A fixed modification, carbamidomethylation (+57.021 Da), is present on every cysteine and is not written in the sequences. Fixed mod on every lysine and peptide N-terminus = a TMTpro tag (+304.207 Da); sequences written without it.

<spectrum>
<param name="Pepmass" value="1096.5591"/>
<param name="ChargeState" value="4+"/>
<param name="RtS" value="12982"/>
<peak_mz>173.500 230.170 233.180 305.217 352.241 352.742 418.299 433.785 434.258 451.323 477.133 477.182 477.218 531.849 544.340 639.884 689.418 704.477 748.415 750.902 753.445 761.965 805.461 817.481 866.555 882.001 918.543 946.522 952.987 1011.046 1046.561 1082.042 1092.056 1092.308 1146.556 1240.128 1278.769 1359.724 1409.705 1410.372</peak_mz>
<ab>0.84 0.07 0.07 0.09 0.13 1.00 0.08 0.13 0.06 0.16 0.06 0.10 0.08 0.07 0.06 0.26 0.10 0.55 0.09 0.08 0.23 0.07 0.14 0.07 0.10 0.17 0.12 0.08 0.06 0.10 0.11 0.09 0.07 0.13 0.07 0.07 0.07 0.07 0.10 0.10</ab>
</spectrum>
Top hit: EKPVTDVQQEEEAEEELEDEEEVIEDPRK
Posterior probability: 0.99
Modified residues: only the fixed ones
Molecular formula: C168[13C]21H303N39[15N]6O72
Theoretical neutral mass: 4382.1958 Da
Error: +2.6 ppm
Residues whose order the peaks leave open: P3-V4, T5-D6, L17-D26, P27-R28
Assignments: 305.217: cleaved tag; 352.742: y3++; 433.785: b2++; 434.258: b1; 451.323: y1; 531.849: b4++; 639.884: b6++; 689.418: b7++; 704.477: y3; 753.445: b8++; 817.481: b9++; 866.555: b2; 882.001: b10++; 946.522: b11++; 1011.046: b12++; 1046.561: b13++; 1082.042: y15++; 1092.056: precursor-H2O++++; 1092.308: precursor-NH3++++; 1146.556: y16++; 1240.128: b16++; 1278.769: b6; 1409.705: b19-H2O++

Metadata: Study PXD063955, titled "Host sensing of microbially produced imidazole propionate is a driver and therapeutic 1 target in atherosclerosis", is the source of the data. Sample: Mus musculus. The protein sample was treated with trypsin for digestion. Fragmentation: HCD; instrument: Orbitrap Fusion.